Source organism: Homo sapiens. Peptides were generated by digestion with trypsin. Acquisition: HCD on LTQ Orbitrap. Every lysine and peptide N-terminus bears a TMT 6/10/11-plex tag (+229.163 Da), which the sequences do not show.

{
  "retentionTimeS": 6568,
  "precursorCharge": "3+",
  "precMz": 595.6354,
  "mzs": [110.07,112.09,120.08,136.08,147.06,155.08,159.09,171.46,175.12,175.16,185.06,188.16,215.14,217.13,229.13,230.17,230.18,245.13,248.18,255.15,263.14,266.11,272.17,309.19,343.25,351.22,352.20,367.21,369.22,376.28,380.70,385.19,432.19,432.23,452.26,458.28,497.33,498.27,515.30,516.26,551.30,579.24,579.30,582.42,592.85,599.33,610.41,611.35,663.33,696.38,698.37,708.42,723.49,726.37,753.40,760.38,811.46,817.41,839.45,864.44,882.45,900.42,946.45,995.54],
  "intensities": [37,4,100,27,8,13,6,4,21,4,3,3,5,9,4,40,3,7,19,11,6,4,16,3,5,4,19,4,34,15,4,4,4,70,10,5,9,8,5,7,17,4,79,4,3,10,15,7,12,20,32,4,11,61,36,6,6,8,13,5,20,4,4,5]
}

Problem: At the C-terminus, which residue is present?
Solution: Arginine, i.e. R.

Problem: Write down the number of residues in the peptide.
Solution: Its length is 13 residues.

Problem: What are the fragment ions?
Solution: 175.12 is y(1) +R, 272.17 is y(2) +P, 369.22 is y(3) +P, 516.26 is y(4) +M[Oxidation], 663.33 is y(5) +F, 760.38 is y(6) +P, 380.70 is y(6)^2, 817.41 is y(7) +G, 946.45 is y(8) +E, 432.23 is b(2) +SD, 579.30 is b(3) +F, 726.37 is b(4) +F, 839.45 is b(5) +L, 255.15 is y(2)-NH3, 351.22 is y(3)-H2O, 352.20 is y(3)-NH3, 452.26 is y(4)-CH4SO, 599.33 is y(5)-CH4SO, 696.38 is y(6)-CH4SO, 753.40 is y(7)-CH4SO, 882.45 is y(8)-CH4SO, 551.30 is a(3), 698.37 is a(4), 811.46 is a(5), 155.08 is int GP, 217.13 is int PF-CO, 245.13 is int PF, 112.09 is imm R-NH3, 120.08 is imm F, 230.17 is cleaved tag

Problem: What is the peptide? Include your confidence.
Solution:
#1 SDFFLEGPFM[Oxidation]PPR | 99%

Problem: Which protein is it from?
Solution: Eukaryotic translation initiation factor 4 gamma 2 (EIF4G2, P78344), residues 348 to 360.

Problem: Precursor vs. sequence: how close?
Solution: m/z calculated: 595.6342. Resulting error: +2.1 ppm.

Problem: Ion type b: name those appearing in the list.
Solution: b2, b3, b4 and b5.